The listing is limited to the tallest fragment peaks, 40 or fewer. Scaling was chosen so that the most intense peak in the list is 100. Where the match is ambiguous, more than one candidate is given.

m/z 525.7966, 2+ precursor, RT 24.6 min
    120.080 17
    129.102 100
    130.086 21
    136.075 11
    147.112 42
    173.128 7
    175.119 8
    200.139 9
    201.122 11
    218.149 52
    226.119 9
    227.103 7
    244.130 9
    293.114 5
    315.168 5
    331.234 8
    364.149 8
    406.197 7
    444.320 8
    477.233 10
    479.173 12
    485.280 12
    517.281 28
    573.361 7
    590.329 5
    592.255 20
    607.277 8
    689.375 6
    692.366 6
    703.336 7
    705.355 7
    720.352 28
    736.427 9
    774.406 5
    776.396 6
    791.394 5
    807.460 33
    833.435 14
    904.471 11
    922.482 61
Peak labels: [(147.112, "y1"), (218.149, "y2"), (331.234, "y3"), (444.320, "y4"), (573.361, "y5"), (736.427, "y6"), (807.460, "y7"), (922.482, "y8"), (244.130, "b2"), (315.168, "b3"), (607.277, "b5"), (720.352, "b6"), (833.435, "b7"), (904.471, "b8"), (129.102, "y1-H2O"), (130.086, "y1-NH3"), (200.139, "y2-H2O"), (201.122, "y2-NH3"), (226.119, "b2-H2O"), (227.103, "b2-NH3"), (703.336, "b6-NH3"), (692.366, "a6"), (517.281, "precursor-NH3^2+"), (293.114, "internal YE"), (364.149, "internal AYE"), (406.197, "internal YEL"), (477.233, "internal AYEL"), (479.173, "internal DAYE"), (136.075, "imm Y")]
Candidate sequences: {"KDAYELIAK": 0.99}
Theoretical neutral mass: 1049.5757 Da; Precursor error: +2.8 ppm; Explained intensity: 85%; Cleavages seen: 8 of 8; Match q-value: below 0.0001; Organism: Caenorhabditis elegans; Neutral mass: 1049.579 Da; Residues the ladder does not order: none

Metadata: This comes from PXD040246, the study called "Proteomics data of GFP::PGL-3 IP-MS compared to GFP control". Sample: Caenorhabditis elegans. The protease used was trypsin. The mass spectrometer used was Orbitrap Exploris 480, with HCD as the fragmentation method.